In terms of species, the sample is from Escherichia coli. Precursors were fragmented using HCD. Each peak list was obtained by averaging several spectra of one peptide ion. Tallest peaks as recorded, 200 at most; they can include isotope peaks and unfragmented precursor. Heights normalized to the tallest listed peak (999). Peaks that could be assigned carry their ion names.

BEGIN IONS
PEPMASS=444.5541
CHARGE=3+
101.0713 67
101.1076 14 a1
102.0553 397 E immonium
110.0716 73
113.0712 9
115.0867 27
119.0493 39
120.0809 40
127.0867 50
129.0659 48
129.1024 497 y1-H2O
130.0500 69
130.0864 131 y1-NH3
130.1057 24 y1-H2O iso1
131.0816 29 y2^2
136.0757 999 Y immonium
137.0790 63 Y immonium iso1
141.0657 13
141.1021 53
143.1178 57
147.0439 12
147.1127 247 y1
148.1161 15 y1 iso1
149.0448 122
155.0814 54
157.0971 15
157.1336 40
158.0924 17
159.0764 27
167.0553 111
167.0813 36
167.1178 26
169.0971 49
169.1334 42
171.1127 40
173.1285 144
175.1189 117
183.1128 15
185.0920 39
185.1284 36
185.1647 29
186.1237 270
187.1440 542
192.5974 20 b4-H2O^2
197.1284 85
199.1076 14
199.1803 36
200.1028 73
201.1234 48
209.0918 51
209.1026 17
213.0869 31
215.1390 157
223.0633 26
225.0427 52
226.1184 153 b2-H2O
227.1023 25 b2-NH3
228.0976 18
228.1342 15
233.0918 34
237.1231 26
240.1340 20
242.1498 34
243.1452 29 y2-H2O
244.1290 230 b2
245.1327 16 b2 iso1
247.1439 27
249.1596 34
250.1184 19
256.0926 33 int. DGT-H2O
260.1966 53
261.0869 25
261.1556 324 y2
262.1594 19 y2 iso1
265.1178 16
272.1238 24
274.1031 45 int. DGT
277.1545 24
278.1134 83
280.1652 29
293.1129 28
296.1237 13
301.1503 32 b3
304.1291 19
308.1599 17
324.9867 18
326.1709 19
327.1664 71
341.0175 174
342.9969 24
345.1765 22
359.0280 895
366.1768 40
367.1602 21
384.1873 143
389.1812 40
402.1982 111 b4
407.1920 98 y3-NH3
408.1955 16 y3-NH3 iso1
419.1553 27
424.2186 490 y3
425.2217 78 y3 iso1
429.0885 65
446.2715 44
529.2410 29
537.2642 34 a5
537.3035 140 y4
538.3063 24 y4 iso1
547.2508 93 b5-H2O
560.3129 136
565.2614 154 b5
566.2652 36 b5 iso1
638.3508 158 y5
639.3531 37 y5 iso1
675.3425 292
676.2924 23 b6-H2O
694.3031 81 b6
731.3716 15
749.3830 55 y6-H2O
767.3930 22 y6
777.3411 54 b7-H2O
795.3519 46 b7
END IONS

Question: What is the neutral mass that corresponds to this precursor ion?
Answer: From (m/z − 1.00728) × 3 we get 1330.640 Da.

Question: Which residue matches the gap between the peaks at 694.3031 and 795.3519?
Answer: Gap of 101.0488 observed, consistent with residue mass 101.0477 for threonine (T).

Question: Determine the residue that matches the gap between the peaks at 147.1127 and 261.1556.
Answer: Difference 114.0429, in line with asparagine (N) (residue mass 114.0429).

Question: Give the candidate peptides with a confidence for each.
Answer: KDGTYETIYNK
Confidence: high, 99%